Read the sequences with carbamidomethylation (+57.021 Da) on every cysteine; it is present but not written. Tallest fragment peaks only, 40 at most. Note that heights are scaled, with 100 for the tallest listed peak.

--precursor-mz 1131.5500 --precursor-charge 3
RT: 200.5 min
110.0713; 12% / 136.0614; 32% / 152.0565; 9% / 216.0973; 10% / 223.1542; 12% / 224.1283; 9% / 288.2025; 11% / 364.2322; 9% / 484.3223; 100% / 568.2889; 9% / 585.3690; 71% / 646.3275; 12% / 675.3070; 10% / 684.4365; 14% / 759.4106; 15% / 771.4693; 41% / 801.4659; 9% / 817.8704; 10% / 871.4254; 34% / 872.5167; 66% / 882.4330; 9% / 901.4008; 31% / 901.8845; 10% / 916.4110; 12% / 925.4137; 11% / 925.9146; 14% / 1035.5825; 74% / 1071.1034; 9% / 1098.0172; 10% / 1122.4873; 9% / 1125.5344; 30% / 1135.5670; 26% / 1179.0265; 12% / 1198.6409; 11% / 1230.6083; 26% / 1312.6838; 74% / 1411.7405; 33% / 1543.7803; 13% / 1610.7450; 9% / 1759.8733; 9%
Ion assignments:
484.3223	y4
1035.5825	y9
1312.6838	y11
585.3690	y5
872.5167	y8
771.4693	y7
871.4254	b8-NH3
1411.7405	y12
1125.5344	precursor-NH3^3
759.4106	b7
925.9146	b17^2 M+1
684.4365	y6
916.4110	b17-H2O^2
646.3275	b6
1179.0265	b21^2
1198.6409	y10
925.4137	b17^2
288.2025	y2
216.0973	internal NT
817.8704	b15^2
Top candidate: GKNQAFIEMNTEEAANTMVNYYTSVTPVLR isolated at M+1 (90%)
Formula: C147H231N39O49S2
Calculated monoisotopic mass: 3390.6224 Da
Protein: Polypyrimidine tract-binding protein 1 (PTBP1, P26599)
Precursor neutral mass: 3391.628 Da (M+1 peak)

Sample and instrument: The sample was obtained from Homo sapiens. Experimental condition: strain: K562; material: nuclei; treatment: UV crosslinking; dose: 0.4 J/cm2 UVC; extract: serial poly(A) RNA interactome capture; method: nanoLC-MS/MS Q Exactive Plus, data-dependent; fraction: unfractionated. Protein cleavage by trypsin. Fragmentation method: HCD.